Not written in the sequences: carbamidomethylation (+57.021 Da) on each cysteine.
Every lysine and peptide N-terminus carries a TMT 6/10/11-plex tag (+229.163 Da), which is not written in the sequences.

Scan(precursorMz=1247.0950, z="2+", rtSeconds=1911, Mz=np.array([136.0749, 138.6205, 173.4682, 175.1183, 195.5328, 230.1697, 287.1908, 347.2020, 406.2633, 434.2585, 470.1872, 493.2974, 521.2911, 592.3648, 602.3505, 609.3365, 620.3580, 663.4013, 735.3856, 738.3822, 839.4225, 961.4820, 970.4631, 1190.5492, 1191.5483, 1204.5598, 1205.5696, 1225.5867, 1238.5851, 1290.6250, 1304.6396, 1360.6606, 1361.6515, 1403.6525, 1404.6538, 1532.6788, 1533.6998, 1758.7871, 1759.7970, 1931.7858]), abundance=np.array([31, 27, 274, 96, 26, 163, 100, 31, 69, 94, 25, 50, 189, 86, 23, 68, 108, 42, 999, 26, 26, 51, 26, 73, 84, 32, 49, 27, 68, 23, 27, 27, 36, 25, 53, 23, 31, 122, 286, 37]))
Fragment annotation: 136.07 is immonium Y | 175.12 is y1 | 230.17 is intact tag | 287.19 is b1 | 347.20 is y3 | 406.26 is a2 | 434.26 is b2 | 470.19 is internal-PEEN | 493.30 is a3 | 521.29 is b3 | 592.36 is a4 | 602.35 is b4-H2O | 609.34 is y5 | 620.36 is b4 | 735.39 is b5 | 738.38 is y6 | 839.42 is y7 | 961.48 is b7 | 970.46 is y8 | 1190.55 is y10 | 1191.55 is y10 M+1 | 1204.56 is b9 | 1238.59 is precursor-NH3++ | 1360.66 is b11 | 1403.65 is y12 | 1758.79 is y15
Best candidate: GFSVDPEENVGYMTEYVATR
Estimated confidence: firm
Close rivals: n/a
Calculated mass: 2492.1732 Da
Explained intensity: 74%
Protein's organism: Chaetomium thermophilum

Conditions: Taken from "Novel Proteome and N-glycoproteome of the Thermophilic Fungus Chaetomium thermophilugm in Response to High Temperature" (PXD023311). The specimen is from Thermochaetoides thermophila. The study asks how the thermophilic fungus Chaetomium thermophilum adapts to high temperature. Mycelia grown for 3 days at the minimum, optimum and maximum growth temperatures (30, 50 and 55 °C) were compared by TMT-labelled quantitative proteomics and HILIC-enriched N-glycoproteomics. Experimental condition: strain: CGMCC 3.17990; material: mycelium; medium: CCM medium; time: 3 days growth; temperature: 30, 50 and 55 °C mixed in one TMT set; fraction: 13. The enzyme used for digestion was trypsin. The mass spectrometer used was Q Exactive Plus, with HCD as the fragmentation method.